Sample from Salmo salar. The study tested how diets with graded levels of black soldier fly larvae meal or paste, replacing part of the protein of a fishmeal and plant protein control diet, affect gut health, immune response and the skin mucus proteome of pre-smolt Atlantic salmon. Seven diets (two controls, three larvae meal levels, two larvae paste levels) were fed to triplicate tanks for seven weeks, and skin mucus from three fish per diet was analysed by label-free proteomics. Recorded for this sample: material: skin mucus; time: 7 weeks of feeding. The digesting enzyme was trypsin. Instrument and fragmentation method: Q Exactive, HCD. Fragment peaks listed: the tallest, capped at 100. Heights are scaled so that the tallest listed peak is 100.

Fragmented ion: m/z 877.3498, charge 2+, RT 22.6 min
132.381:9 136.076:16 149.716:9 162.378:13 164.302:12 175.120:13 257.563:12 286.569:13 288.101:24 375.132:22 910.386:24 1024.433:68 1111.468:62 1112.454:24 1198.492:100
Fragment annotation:
- y1 +R, 175.120
- y10, 910.386
- y12 +GG, 1024.433
- y13 +S, 1111.468
- y14 +S, 1198.492
- b3-H2O, 288.101
- b4-H2O, 375.132
- immonium Y, 136.076
Candidate: SSMSYSSGGGGGGGTMSMR
Conf.: strong
Modifications: none | Formula: C66H108N22O28S3 | Calculated mass: 1752.6866 Da | Intensity explained: 78% | Backbone bonds with an ion: 5 of 18 | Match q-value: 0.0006 | Taxon: Salmo salar | Observed mass: 1752.685 Da | Residues whose order the peaks leave open: S1-Y5, G10-M18